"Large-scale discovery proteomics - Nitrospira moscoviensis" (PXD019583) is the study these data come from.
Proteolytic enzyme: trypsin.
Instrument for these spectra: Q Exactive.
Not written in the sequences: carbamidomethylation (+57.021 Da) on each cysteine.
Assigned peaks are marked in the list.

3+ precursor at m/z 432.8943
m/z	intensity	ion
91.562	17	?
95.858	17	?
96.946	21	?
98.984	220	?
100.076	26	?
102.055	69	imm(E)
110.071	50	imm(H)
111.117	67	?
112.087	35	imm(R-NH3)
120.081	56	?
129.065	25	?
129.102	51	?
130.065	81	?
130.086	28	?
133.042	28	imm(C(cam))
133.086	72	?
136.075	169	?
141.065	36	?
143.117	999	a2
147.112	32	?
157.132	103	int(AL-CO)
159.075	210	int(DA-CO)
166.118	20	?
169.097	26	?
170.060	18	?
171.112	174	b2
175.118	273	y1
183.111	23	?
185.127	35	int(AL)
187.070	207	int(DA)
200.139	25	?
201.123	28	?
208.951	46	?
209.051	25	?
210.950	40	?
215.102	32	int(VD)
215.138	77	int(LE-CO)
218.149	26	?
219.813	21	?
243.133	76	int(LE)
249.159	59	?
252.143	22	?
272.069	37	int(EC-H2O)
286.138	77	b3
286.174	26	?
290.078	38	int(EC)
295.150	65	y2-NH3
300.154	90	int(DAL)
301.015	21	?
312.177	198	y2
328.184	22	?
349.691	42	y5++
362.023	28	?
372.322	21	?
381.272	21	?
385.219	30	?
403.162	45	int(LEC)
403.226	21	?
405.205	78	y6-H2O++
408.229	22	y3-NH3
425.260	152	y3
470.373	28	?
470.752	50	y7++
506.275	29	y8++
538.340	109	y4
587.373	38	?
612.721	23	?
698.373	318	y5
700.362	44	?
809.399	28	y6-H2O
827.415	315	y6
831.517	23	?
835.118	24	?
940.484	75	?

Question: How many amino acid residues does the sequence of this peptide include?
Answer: The peptide is 11 residues long.

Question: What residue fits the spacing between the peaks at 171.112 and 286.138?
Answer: The observed gap, 115.026, agrees with the residue mass of aspartate (D), 115.027.

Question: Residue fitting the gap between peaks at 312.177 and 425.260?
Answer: The separation is 113.083, consistent with leucine or isoleucine (L/I) at residue mass 113.084.

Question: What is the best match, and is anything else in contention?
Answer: AVDALECLIHR (0.99)

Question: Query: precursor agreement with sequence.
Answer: The mass error is -3.5 ppm, as the calculated m/z is 432.8958.

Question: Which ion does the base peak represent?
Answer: mz=143.117; ion=a2; description=the first 2 residues (AV), charge 1+, minus CO